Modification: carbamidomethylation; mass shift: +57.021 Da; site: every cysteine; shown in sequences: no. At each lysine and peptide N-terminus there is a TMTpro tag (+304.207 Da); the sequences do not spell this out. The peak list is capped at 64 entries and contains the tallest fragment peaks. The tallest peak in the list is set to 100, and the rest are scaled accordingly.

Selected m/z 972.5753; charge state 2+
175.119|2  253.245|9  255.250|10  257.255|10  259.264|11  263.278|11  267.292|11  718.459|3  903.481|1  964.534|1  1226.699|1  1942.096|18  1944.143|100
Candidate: ALTQPLLGEQSLLTR (60%); or other (40%)
Measured neutral mass: 1943.136 Da
Marked peaks: 1944.143 prec; 175.119 y1; 1226.699 y11; 903.481 y8

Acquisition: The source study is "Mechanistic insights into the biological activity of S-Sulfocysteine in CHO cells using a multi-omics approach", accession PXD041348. Sample origin: Cricetulus griseus. Sample details: run type: fraction series; strain: CHO-K1 GS; material: cells; extract: tryptic peptides, high pH reversed-phase fraction; fraction: fraction 3. Digested with trypsin. Instrument of acquisition: timsTOF Pro.